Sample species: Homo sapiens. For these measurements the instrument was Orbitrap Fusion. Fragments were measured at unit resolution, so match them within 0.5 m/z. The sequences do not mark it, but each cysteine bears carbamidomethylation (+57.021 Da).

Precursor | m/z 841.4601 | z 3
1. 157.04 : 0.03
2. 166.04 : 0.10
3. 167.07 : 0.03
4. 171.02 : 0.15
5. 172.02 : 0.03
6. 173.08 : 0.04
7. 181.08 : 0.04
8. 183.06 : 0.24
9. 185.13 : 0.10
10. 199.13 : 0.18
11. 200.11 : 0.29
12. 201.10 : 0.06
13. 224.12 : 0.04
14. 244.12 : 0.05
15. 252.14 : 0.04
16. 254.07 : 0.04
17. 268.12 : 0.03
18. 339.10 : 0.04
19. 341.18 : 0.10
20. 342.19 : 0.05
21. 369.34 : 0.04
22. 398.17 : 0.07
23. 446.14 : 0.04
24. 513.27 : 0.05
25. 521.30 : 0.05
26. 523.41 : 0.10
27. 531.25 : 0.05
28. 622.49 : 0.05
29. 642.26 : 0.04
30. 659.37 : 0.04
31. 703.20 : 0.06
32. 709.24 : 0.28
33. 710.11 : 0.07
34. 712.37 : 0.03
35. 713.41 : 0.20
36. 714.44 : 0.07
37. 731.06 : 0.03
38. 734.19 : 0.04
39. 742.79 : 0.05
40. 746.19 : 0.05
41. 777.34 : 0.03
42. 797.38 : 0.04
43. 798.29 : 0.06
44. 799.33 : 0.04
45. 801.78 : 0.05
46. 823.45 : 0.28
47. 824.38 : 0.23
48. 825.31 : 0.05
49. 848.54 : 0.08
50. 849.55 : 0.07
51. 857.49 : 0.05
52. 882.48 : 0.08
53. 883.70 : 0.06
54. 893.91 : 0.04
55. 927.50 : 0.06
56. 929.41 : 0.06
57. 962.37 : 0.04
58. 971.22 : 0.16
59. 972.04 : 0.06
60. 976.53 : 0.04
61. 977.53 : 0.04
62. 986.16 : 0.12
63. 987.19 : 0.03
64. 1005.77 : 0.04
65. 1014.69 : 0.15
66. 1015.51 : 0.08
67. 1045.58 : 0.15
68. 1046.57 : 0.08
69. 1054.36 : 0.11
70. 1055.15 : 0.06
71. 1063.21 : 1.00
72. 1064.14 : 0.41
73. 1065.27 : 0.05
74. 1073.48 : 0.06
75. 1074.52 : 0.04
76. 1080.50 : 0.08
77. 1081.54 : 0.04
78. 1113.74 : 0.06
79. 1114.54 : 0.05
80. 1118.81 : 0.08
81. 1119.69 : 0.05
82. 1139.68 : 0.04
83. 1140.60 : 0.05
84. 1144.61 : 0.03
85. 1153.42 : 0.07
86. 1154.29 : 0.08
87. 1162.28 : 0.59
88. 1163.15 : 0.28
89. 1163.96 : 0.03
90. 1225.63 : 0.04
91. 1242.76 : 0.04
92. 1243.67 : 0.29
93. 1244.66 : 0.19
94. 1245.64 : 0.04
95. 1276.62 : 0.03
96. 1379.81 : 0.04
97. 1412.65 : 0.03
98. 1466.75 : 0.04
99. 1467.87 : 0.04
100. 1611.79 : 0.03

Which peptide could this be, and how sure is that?
AQPTPSSSATQSK(+8)PTPVK(+8)PNYALK(+8) - 99%

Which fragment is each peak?
mz,ion
1063.21,y20(2+)
1162.28,y22(2+)
1243.67,y11
200.11,b2
709.24,y20(3+)
183.06,b2-NH3
713.41,y6
1244.66,y11 isotope
971.22,y18(2+)
1014.69,y19(2+)
1045.58,y9
1054.36,y20-H2O(2+)
523.41,y9(2+)
1046.57,y9 isotope
848.54,y15(2+)
714.44,y6 isotope
398.17,b4
1113.74,y21(2+)
927.50,y17(2+)
1466.75,y13
1379.81,y12
1467.87,y13 isotope
339.10,y3
268.12,y2

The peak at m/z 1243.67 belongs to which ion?
The m/z 1243.67 peak is y11, meaning the last 11 residues (PTPVKPNYALK), charge 1+.